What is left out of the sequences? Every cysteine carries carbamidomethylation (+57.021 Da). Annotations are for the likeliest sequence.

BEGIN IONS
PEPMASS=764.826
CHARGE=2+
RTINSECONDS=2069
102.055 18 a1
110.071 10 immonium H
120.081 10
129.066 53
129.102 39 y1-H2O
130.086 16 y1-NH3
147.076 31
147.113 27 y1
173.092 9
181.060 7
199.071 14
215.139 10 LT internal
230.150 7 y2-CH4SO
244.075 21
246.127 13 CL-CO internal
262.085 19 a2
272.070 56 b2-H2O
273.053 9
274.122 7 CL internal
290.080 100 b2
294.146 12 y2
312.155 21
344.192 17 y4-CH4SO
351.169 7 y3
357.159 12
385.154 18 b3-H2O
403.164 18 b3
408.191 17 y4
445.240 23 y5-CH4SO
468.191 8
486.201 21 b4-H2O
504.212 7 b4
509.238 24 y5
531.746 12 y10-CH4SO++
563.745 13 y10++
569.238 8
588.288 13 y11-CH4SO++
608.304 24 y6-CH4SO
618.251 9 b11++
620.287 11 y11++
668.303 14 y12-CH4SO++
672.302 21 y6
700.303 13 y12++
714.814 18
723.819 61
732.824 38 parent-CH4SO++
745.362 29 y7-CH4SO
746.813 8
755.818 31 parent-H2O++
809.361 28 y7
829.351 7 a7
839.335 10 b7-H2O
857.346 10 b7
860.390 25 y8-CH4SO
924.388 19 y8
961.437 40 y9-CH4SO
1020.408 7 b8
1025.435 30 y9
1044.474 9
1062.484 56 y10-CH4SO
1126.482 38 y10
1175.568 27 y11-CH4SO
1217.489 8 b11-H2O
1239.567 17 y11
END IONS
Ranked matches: {"ECLTTDHYTGGM[Oxidation]K": "near certain, 99%"}
Chemical formula: C62H97N17O24S2 | Theoretical neutral mass: 1527.6334 Da | Share of listed intensity explained: 78% | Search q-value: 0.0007 | Source protein: Ceruloplasmin (Cp, Q61147) | Precursor neutral mass: 1527.637 Da | Cleavage: one end was not made by the enzyme

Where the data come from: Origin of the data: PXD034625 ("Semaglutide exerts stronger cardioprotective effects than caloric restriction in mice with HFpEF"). Sample source (organism): Mus musculus. Experimental condition: material: blood plasma. The protein sample was treated with trypsin for digestion. Fragmentation was carried out by HCD.